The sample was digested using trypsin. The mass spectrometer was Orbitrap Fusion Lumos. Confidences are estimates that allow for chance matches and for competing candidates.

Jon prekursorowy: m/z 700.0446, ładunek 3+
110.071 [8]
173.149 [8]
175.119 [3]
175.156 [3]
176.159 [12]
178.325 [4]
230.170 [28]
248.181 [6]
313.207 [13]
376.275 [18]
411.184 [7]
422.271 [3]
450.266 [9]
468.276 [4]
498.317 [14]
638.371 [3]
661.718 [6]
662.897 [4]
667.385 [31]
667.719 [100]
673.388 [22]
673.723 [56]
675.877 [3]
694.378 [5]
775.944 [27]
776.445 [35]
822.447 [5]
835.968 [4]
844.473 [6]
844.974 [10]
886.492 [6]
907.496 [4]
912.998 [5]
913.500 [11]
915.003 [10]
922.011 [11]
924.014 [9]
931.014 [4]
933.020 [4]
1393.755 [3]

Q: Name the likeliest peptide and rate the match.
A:
  (tmt)-T(ph)HPETLDK(tmt)FDK(tmt) | 0.99

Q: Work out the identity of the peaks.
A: y(1) +K(tmt) (376.275), y(3) +FD (638.371), y(4)++ +K(tmt) (498.317), y(7)++ +TLD (662.897), y(9)++ +PE (775.944), y(10)++ +H (844.473), b(1) +(tmt)-T(ph) (411.184), y(10)-NH3++ (835.968), b(2)-H3PO4 (450.266), prec-H3PO4+++ (667.385), Imm-H (110.071), tag ion (230.170), y(9)++ isotope (776.445), y(10)++ isotope (844.974)